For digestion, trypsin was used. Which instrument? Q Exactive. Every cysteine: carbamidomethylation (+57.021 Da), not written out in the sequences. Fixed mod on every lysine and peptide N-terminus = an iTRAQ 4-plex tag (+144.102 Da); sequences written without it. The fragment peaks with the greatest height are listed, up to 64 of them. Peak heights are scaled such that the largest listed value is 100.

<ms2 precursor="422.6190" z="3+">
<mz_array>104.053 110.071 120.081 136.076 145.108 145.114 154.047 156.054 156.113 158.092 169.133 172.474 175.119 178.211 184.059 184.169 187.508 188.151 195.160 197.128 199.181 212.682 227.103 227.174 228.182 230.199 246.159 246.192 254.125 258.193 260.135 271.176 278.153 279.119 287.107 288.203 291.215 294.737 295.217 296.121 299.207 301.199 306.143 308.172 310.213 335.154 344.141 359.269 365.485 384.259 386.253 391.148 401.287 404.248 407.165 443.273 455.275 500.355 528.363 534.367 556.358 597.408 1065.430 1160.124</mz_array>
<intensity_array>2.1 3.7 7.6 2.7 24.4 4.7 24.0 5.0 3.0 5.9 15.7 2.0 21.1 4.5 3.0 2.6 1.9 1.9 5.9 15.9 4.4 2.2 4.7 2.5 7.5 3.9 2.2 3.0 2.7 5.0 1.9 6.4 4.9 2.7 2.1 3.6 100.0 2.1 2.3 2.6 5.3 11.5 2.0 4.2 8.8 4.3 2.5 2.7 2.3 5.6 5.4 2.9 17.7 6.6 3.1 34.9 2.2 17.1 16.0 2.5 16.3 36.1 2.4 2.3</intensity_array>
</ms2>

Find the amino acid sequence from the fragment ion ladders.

With a charge of 3+, the precursor at m/z 422.6190 amounts to 1264.835 Da as a neutral molecule.

y ions, from the C-terminus, starting at water plus a proton (19.018):
y1 175.119: +156.101 = R
y2 288.203: +113.084 = L/I
y3 401.287: +113.084 = L/I
y4 500.355: +99.068 = V
y5 597.408: +97.053 = P
From the last y ion to the intact peptide (MH+): 668.43 = residues not identified by this step

b series from the N-terminal end, starting value H+ (1.007):
b1 258.193: +257.186 = L/I with the terminal +144.10
b2 386.253: +128.060 = Q
b3 443.273: +57.020 = G
b4 556.358: +113.085 = L/I

Across the two ladders, b 556.358 to the complement of y 597.408: 113.08 = L/I

So the match is IQGLIPVLLR, and its mass works out to 1264.835 Da. These steps cannot tell L from I.

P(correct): 99%
Fragment assignments: 597.408 [y5], 443.273 [b3], 145.108 [cleaved tag], 175.119 [y1], 401.287 [y3], 500.355 [y4], 556.358 [b4], 528.363 [a4], 310.213 [IPV internal], 271.176 [y2-NH3], 158.092 [y1-NH3], 384.259 [y3-NH3], 386.253 [b2], 299.207 [y5++], 258.193 [b1], 230.199 [a1], 288.203 [y2]